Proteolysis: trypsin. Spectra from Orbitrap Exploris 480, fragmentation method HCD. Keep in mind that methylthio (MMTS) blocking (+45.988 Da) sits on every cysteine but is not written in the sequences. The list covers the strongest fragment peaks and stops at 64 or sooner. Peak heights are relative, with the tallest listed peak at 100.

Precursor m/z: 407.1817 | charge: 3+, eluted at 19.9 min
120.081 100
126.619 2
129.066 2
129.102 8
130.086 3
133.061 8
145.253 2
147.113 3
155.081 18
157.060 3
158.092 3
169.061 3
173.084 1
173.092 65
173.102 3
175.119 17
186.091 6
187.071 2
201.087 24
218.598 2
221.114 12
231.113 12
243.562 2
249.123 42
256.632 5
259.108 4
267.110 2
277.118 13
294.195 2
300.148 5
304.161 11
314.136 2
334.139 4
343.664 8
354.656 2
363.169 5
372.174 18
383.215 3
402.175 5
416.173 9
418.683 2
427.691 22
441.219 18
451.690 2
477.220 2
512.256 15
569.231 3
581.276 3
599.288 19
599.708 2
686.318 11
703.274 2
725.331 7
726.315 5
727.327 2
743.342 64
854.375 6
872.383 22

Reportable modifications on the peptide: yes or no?
No, nothing to report.

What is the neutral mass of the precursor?
1218.523 Da, where the mass equals 3 times (m/z − 1.00728).

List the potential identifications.
1) AEFEGSSAHER | 99%

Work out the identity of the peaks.
| m/z | ion |
|---|---|
| 120.081 | Imm-F |
| 173.092 | a2 |
| 743.342 | y7 |
| 249.123 | internal EF-CO |
| 201.087 | b2 |
| 427.691 | y8-H2O^2 |
| 872.383 | y8 |
| 599.288 | y5 |
| 441.219 | y3 |
| 372.174 | y7^2 |
| 175.119 | y1 |
| 512.256 | y4 |
| 277.118 | internal EF |
| 221.114 | y3^2 |
| 304.161 | y2 |
| 686.318 | y6 |
| 343.664 | y6^2 |
| 725.331 | y7-H2O |
| 854.375 | y8-H2O |
| 256.632 | y4^2 |
| 300.148 | y5^2 |
| 726.315 | y7-NH3 |
| 363.169 | y7-H2O^2 |
| 259.108 | internal EF-H2O |
| 334.139 | internal FEG |
| 581.276 | y5-H2O |
| 169.061 | internal EG-H2O |
| 158.092 | y1-NH3 |
| 267.110 | internal HE |
| 187.071 | internal EG |

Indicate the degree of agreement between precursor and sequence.
Against the calculated m/z of 407.1828, the error is -2.7 ppm.